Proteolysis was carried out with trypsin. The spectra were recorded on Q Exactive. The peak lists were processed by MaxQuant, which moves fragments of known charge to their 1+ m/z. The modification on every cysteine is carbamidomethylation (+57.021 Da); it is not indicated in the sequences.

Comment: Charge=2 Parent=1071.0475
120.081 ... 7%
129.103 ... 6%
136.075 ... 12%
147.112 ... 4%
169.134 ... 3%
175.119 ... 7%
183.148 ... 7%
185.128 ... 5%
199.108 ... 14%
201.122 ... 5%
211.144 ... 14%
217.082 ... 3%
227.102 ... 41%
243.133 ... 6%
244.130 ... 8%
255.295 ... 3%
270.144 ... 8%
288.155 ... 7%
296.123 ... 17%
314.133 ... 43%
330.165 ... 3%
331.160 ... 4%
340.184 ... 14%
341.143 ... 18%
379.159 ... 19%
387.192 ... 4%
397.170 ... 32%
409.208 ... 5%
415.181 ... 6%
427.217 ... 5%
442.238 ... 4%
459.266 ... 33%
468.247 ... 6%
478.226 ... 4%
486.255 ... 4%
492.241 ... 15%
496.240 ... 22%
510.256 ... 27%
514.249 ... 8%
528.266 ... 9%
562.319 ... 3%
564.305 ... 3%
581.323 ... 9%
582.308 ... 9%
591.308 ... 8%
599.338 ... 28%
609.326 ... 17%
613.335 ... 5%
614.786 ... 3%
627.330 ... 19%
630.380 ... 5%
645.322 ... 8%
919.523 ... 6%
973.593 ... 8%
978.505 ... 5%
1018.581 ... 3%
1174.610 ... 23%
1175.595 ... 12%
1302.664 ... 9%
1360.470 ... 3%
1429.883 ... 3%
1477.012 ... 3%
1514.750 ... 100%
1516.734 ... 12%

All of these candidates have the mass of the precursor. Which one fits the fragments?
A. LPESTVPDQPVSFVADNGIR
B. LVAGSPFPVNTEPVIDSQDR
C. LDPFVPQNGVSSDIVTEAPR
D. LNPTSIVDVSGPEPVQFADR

LPESTVPDQPVSFVADNGIR, option A. Series b and y, matched ions: 12 for A, 1 for B, 1 for C and 1 for D.

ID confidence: 99%
Peak assignments: 120.08 imm(F), 175.12 y1+, 183.15 a2+, 199.11 internal PE-CO, 201.12 internal TV, 211.14 b2+, 217.08 internal ES, 227.10 internal PE, 270.14 internal STV-H2O, 288.16 internal STV, 296.12 internal PES-H2O, 314.13 internal PES, 340.18 b3+, 341.14 internal PDQ, 409.21 b4-H2O+, 415.18 internal PEST, 427.22 b4+, 442.24 y4-NH3+, 459.27 y4+, 510.26 b5-H2O+, 514.25 internal PESTV, 528.27 b5+, 599.34 a6+, 609.33 b6-H2O+, 627.33 b6+, 645.32 y6+, 978.51 y9+, 1174.61 y11+, 1302.66 y12+, 1514.75 y14+